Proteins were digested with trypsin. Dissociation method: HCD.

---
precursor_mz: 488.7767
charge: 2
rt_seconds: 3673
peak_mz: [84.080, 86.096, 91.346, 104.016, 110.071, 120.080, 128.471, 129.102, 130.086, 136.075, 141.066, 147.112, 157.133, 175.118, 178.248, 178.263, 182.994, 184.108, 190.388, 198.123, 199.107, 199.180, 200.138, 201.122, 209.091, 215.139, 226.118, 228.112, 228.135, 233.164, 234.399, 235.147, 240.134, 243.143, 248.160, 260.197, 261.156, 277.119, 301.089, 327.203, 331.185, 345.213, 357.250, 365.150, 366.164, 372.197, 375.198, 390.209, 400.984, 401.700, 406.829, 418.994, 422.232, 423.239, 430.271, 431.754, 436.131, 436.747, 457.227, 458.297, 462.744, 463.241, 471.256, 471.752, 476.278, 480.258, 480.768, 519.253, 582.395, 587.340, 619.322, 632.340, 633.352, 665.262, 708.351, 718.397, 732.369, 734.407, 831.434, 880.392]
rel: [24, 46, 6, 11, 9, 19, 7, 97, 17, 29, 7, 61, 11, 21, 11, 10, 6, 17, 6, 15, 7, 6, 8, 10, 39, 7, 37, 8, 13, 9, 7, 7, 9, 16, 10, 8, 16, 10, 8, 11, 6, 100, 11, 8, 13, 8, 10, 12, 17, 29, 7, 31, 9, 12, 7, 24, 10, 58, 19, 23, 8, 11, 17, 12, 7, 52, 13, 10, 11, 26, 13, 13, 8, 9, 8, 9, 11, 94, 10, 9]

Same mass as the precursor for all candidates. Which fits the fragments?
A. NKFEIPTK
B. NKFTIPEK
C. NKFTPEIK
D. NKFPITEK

A. Counting the matched b and y ions gives 11 for A, 6 for B, 7 for C and 6 for D.

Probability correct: 99%
Labelled peaks: 84.08 is immonium K-NH3, 86.10 is immonium L/I, 120.08 is immonium F, 129.10 is y1-H2O, 130.09 is y1-NH3, 147.11 is y1, 199.11 is internal-PT, 226.12 is b2-NH3, 243.14 is b2, 248.16 is y2, 277.12 is internal-FE, 327.20 is y3-H2O, 345.21 is y3, 372.20 is b3-H2O, 390.21 is b3, 423.24 is y7-NH3(2+), 431.75 is y7(2+), 458.30 is y4, 480.26 is parent-NH3(2+), 519.25 is b4, 587.34 is y5, 632.34 is b5, 734.41 is y6